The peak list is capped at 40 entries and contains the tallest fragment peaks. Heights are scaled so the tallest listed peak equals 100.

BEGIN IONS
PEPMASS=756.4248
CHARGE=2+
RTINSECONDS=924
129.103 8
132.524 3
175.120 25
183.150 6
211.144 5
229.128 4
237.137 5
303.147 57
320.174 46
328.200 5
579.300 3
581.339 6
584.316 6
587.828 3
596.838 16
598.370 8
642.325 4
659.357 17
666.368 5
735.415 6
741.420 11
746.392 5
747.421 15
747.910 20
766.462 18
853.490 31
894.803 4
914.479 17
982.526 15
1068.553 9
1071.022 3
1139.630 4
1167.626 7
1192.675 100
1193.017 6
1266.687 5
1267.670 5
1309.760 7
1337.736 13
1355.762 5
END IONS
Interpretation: YRPIESPAPGVVAR (prob. 99%)
Calculated mass: 1510.8256 Da; Bond coverage: 9 of 13; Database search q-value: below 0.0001; Source protein: ATP synthase subunit alpha (atpA, A0A8S0W1Q7); Position in protein: 131-144; Taxon: Acididesulfobacillus acetoxydans; Residues the ladder does not order: Y1-R2, P3-I4, P7-A8, P9-G10
Assigned peaks:
  175.120 y1
  183.150 internal PI-CO
  211.144 internal PI
  229.128 y2-NH3
  303.147 b2-NH3
  320.174 b2
  328.200 y3-NH3
  581.339 y6-NH3
  584.316 b11(2+)
  587.828 y12-H2O(2+)
  596.838 y12(2+)
  598.370 y6
  642.325 b5-NH3
  659.357 b5
  746.392 b6
  747.421 precursor-H2O(2+)
  747.910 precursor-NH3(2+)
  766.462 y8
  853.490 y9
  914.479 b8
  982.526 y10
  1068.553 b10
  1139.630 a11
  1167.626 b11
  1192.675 y12
  1266.687 b12
  1337.736 b13

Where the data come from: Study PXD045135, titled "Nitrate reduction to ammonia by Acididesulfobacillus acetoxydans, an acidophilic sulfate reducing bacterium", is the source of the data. The sample material stems from Acididesulfobacillus acetoxydans. Enzyme used for proteolysis: trypsin. Peptides were fragmented with HCD and the spectra were recorded on Orbitrap Exploris 480.